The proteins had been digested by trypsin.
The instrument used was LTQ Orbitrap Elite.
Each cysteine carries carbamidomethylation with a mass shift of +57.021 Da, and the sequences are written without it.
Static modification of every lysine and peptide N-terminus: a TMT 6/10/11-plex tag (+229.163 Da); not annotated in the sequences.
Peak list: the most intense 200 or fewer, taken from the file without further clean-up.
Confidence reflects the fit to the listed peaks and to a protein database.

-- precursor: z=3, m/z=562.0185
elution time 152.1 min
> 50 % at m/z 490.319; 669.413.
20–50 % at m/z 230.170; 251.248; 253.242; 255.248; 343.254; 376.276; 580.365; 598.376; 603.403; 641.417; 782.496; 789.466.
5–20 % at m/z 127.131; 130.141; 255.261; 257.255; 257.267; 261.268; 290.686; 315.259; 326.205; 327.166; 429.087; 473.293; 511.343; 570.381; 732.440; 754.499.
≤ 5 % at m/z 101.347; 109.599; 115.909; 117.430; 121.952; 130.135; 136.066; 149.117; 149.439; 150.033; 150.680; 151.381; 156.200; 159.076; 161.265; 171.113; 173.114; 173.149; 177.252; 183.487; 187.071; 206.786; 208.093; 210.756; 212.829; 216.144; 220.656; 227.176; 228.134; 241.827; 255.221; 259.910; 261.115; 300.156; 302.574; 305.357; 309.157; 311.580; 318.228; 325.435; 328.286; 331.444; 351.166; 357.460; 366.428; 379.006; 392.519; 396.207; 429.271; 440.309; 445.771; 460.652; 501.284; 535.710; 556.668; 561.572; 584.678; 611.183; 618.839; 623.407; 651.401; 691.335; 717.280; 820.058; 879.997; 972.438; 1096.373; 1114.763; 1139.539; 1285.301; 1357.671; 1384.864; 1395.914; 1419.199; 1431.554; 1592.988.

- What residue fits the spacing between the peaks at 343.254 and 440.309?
  Observed 97.055, residue mass 97.053, matched to proline (P).

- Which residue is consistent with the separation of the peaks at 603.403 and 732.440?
  A residue mass of 129.043, that of glutamate (E), matches the observed gap of 129.037.

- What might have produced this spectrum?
  LPASALLGELNK [0.99]

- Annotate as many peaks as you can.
  376.28,y1
490.32,y2
603.40,y3
732.44,y4
789.47,y5
343.25,b1
440.31,b2
511.34,b3
598.38,b4
669.41,b5
782.50,b6
473.29,y2-NH3
580.37,b4-H2O
651.40,b5-H2O
315.26,a1
570.38,a4
641.42,a5
754.50,a6
159.08,int AS
171.11,int LG
187.07,int GE
227.18,int LL
228.13,int LN
300.16,int LGE
327.17,int PASA
230.17,whole tag
127.13,reporter ion
130.14,reporter ion
130.14,reporter ion

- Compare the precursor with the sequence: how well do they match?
  The computed m/z is 562.0185; the error is therefore 0.0 ppm.